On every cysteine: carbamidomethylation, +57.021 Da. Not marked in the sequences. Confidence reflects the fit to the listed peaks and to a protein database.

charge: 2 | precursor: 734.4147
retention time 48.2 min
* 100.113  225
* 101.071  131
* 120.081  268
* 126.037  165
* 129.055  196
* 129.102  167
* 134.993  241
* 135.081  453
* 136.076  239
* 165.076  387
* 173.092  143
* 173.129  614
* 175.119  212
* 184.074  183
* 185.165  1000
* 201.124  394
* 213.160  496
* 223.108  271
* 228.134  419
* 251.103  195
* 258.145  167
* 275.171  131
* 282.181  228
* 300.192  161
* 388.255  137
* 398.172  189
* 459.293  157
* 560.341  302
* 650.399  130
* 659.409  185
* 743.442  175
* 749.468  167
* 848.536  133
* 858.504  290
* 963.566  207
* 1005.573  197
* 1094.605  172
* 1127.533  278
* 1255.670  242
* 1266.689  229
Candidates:
1. VISYFAQVTALQK: 0.99
Molecular formula: C69H110N16O19 | Calculated monoisotopic mass: 1466.8133 Da | Precursor mass error: +1.0 ppm | Intensity explained: 56% | Bonds covered: 9 of 12 | Order not fixed by the main ion series: V1-I2, A6-Q7, Q12-K13
Peak identities:
101.07 imm(Q)
120.08 imm(F)
129.10 y1-H2O
136.08 imm(Y)
173.09 int(TA)
185.17 a2
213.16 b2
223.11 int(SY-CO)
228.13 int(QV)
251.10 int(SY)
258.15 y2-NH3
275.17 y2
282.18 b3-H2O
300.19 b3
388.26 y3
398.17 int(SYF)
459.29 y4
560.34 y5
659.41 y6
858.50 y8
1005.57 y9
1255.67 y11
Likely interfering peptide: TVTAMDVVYALKR (2+, m/z 733.91): y1 175.12, b2 201.12, y5 650.40, y6 749.47, y7 848.54, y8 963.57, y9 1094.61, y11 1266.69

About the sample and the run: Sample: Macrostomum lignano. Sample conditions: strain: DV1. The protein sample was treated with trypsin for digestion. Fragment spectra were generated by HCD and measured on Q Exactive.